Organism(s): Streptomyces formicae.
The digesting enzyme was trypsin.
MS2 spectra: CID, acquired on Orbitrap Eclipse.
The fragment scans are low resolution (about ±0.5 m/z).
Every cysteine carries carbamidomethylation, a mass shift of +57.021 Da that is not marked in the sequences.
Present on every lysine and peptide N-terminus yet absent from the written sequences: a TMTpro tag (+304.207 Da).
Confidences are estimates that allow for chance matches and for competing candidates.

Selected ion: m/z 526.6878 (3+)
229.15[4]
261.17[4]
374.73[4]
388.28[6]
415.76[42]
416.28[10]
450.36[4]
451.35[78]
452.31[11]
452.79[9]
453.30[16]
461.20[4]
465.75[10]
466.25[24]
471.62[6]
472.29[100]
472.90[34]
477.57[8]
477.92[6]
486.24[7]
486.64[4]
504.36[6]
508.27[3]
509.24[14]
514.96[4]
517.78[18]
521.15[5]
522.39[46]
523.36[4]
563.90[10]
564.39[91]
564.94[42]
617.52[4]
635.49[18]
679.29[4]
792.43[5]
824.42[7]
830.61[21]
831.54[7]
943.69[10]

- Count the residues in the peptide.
  Its length is 9 residues.

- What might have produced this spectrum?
  DLILAIIAK
Confidence: 99%

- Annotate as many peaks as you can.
  374.73 y4^2+
415.76 b5^2+
451.35 y1
452.31 y1 13C
472.29 b6^2+
504.36 y2-H2O
522.39 y2
564.39 b8^2+
617.52 y3-H2O
635.49 y3
830.61 b5
831.54 b5 13C
943.69 b6

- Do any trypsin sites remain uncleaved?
  Zero missed sites.